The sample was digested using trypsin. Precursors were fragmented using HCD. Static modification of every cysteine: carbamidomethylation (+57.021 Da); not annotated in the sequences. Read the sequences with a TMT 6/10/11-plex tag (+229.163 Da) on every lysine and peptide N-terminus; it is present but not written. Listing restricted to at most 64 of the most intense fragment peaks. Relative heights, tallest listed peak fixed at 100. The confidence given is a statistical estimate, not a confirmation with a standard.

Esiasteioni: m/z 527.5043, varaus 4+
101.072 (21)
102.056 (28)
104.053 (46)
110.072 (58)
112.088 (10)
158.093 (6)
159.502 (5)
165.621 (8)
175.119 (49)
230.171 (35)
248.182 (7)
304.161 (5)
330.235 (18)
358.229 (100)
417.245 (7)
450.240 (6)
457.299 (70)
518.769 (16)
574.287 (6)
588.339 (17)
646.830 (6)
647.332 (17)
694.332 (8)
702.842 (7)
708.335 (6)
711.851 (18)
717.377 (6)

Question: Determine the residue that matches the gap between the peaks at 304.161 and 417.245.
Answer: The residue matching the gap of 113.084 is leucine or isoleucine (L/I), residue mass 113.084.

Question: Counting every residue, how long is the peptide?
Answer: Number of residues: 14.

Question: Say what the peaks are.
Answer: 175.12 = y1; 304.16 = y2; 417.25 = y3; 358.23 = b1; 457.30 = b2; 588.34 = b3; 717.38 = b4; 158.09 = y1-17; 450.24 = y7-98^2; 518.77 = y8-98^2; 646.83 = y10-98^2; 330.24 = a1; 101.07 = imm. Q; 102.06 = imm. E; 104.05 = imm. M; 110.07 = imm. H; 112.09 = imm. R-17; 230.17 = tag ion

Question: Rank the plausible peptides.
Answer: QVMEQQHRQES(+79.97)LER 0.99

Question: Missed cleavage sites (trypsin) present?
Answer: Missed after R8; count 1.

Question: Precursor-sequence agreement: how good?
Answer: m/z (calc) = 527.5043; error = 0.0 ppm.

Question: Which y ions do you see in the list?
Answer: y1, y2 and y3.

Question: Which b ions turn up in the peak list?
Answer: b1, b2, b3 and b4.